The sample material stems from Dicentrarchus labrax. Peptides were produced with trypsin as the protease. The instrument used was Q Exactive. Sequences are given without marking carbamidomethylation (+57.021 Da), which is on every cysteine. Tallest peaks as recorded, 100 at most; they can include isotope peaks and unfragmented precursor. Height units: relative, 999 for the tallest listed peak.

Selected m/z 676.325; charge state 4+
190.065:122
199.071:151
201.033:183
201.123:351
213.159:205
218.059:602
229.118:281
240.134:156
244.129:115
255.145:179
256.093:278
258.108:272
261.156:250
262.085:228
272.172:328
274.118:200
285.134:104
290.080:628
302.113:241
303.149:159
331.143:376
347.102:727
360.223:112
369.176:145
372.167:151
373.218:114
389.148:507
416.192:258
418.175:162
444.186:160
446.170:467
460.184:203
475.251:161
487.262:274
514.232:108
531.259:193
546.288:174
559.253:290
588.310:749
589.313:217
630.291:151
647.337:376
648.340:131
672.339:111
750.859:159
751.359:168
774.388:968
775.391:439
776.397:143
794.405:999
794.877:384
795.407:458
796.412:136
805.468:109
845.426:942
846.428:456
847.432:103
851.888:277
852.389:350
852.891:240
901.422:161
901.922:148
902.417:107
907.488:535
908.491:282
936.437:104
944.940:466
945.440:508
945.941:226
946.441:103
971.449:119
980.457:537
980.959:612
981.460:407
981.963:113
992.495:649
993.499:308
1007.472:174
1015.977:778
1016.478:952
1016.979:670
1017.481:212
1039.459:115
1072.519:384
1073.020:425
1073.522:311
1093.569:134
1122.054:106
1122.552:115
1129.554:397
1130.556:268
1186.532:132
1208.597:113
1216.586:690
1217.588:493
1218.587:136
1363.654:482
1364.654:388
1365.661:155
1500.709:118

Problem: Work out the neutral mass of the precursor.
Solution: Computed: 2701.271 Da. Method: (m/z − 1.00728) × 4.

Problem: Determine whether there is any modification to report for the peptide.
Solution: No, none.

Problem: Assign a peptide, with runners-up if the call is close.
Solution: IGCEVIAASVDSHFSHFAWTNTPR
How sure: 99%
Also possible: none found

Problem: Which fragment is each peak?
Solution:
- y6+, 774.388
- y18++ iso1, 1016.478
- y7+, 845.426
- y18++, 1015.977
- y5+, 588.310
- internal GCE, 347.102
- y10+, 1216.586
- y18++ iso2, 1016.979
- y8+, 992.495
- internal CE, 290.080
- y17++ iso1, 980.959
- internal GC, 218.059
- y17++, 980.457
- y16++ iso1, 945.440
- internal CEV, 389.148
- y10+ iso1, 1217.588
- y11+, 1363.654
- internal GCEV, 446.170
- y16++, 944.940
- y7+ iso1, 846.428
- y6+ iso1, 775.391
- y19++ iso1, 1073.020
- y17++ iso2, 981.460
- y9+, 1129.554
- y11+ iso1, 1364.654
- y19++, 1072.519
- b3+, 331.143
- internal EV-CO, 201.123
- y14++ iso1, 852.389
- y2+, 272.172
- y19++ iso2, 1073.522
- y8+ iso1, 993.499
- b5+, 559.253
- internal EV, 229.118
- y14++, 851.888
- y4+, 487.262
- y9+ iso1, 1130.556
- y14++ iso2, 852.891
- internal CE-CO, 262.085
- y16++ iso2, 945.941
- y5+ iso1, 589.313
- y18++ iso3, 1017.481
- internal VI, 213.159
- b4+, 460.184
- a5+, 531.259
- y2-NH3+, 255.145
- y18-NH3++, 1007.472
- y12++ iso1, 751.359
- y15++, 901.422
- a3+, 303.149
- y12++, 750.859
- y11+ iso2, 1365.661
- internal SHF, 372.167
- y16+++, 630.291
- y15++ iso1, 901.922
- y6+ iso2, 776.397
- y10+ iso2, 1218.587
- internal GC-CO, 190.065
- y17-H2O++, 971.449
- y12+, 1500.709
- y20++ iso1, 1122.552
- y3+, 373.218
- y17++ iso3, 981.963
- b6+, 672.339
- y15++ iso2, 902.417
- y20++, 1122.054
- internal HF, 285.134
- y16++ iso3, 946.441
- y7+ iso2, 847.432
Probably mixed in: AADWLFTADVNK (2+), giving b3+ 258.108, y2+ 261.156, y3+ 360.223, b4+ 444.186, y4+ 475.251, y5+ 546.288, y6+ 647.337, y7+ 794.405, y8+ 907.488, y9+ 1093.569, y10+ 1208.597